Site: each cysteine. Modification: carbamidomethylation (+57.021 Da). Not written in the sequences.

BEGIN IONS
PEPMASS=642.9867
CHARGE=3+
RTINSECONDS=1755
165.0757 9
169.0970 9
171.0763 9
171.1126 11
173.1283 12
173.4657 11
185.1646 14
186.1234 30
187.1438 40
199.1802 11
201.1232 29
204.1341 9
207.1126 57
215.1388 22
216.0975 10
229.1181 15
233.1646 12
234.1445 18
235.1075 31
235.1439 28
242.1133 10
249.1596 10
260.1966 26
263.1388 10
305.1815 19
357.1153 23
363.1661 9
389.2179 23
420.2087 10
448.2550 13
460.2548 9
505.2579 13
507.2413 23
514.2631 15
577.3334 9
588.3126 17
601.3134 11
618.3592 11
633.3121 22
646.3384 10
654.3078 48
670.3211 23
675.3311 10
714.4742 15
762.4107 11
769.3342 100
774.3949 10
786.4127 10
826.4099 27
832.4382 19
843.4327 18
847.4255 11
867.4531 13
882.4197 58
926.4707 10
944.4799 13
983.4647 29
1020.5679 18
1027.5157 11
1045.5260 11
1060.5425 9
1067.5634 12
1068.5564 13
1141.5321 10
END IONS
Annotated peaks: 234.1445 [y2 +SK]; 305.1815 [y3 +A]; 420.2087 [y4 +D]; 507.2413 [y5 +S]; 654.3078 [y6 +F]; 769.3342 [y7 +D]; 882.4197 [y8 +L]; 983.4647 [y9 +T]; 1141.5321 [y11 +GT]; 670.3211 [y13(2+) +PT]; 235.1075 [b2 +YA]; 588.3126 [b6]; 786.4127 [b8 +PT]; 843.4327 [b9 +G]; 944.4799 [b10 +T]; 1045.5260 [b11 +T]; 826.4099 [b9-NH3]; 926.4707 [b10-H2O]; 1027.5157 [b11-H2O]; 514.2631 [b11-H2O(2+)]; 207.1126 [a2]; 169.0970 [PA internal]; 186.1234 [GK internal]; 187.1438 [TL-CO internal]; 201.1232 [LD-CO internal]; 215.1388 [TL internal]; 229.1181 [LD internal]
Candidate peptides: {"YAGKPAPTGTTLDFSDASK": "99%"}
Modified residues: none
Explained intensity: 59%
Bond coverage: 12 of 18
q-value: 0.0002
Neutral mass: 1925.938 Da

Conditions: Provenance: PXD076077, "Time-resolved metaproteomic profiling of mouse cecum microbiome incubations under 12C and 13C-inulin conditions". Peptides were produced with trypsin as the protease. Instrument = Orbitrap Fusion; fragmentation = HCD.